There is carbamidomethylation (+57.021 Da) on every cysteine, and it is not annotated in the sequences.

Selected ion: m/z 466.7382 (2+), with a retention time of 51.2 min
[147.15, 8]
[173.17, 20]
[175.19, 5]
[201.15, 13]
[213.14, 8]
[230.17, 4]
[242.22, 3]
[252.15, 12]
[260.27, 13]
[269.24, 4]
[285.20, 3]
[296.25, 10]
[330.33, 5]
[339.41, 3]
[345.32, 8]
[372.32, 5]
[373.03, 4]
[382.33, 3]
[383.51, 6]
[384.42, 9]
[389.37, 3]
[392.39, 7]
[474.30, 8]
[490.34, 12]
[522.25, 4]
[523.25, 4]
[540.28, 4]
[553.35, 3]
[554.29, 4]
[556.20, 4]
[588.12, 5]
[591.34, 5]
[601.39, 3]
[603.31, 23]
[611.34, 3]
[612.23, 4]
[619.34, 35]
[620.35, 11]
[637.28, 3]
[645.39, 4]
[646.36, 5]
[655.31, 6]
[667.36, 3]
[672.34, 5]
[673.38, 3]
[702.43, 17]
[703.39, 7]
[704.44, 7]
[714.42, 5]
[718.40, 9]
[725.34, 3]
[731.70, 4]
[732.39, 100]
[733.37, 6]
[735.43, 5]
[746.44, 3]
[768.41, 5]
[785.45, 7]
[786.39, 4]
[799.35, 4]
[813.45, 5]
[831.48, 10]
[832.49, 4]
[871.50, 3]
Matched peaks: a2 (173.17) | y1 (175.19) | b2 (201.15) | b3 (330.33) | y3 (345.32) | y4 (474.30) | y5 (603.31) | b6 (645.39) | y6-H2O (714.42) | y6 (732.39) | y6 iso1 (733.37)
Matches:
* SIEEEGLR (0.98)
Formula: C38H65N11O16
Explained intensity: 37%
Cleavages seen: 6 of 7
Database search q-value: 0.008
Species: Bdellovibrio bacteriovorus
Observed mass: 931.462 Da

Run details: The sample: organism: Bdellovibrio bacteriovorus; material: cells; extract: sucrose gradient top fraction (soluble cytosolic proteins); method: LTQ Orbitrap Velos, CID, 120 min stepped gradient. The digest was prepared with trypsin. Fragmentation | CID. Fragment tolerance: 0.5 m/z.